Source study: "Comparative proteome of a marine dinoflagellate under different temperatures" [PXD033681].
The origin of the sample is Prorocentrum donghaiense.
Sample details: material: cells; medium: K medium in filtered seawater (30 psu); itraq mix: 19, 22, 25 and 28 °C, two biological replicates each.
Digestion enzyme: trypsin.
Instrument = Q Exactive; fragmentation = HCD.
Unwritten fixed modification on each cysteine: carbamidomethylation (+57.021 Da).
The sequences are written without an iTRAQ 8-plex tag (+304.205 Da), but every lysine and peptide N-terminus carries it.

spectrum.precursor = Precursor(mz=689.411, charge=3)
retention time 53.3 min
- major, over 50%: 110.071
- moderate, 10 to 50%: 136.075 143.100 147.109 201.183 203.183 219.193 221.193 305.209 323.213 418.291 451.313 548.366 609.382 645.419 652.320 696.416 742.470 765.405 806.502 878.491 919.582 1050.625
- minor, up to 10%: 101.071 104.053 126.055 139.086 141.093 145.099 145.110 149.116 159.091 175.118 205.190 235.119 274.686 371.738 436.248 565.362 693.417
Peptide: IFAGIIMHHPPPK
Conf.: secure
PTMs: only the fixed ones | Molecular formula: C84[13C]14H156N24[15N]2O20S | Matched intensity: 54% | Bonds covered: 10 of 12 | Protein match: Ferredoxin thioredoxin reductase alpha chain domain-containing protein (PCOR1329_LOCUS51482, A0ABN9UVK5) | Measured neutral mass: 2065.211 Da | Residues whose order the peaks leave open: A3-G4
Fragment annotation: immonium M 104.053 | immonium H 110.071 | internal-HP 235.119 | y2 2+ 274.686 | whole tag 305.209 | y3 2+ 323.213 | y4 2+ 371.738 | b1 418.291 | y1 451.313 | y2 548.366 | b2 565.362 | y3 645.419 | b4 693.417 | y4 742.470 | b5 806.502 | b6 919.582 | b7 1050.625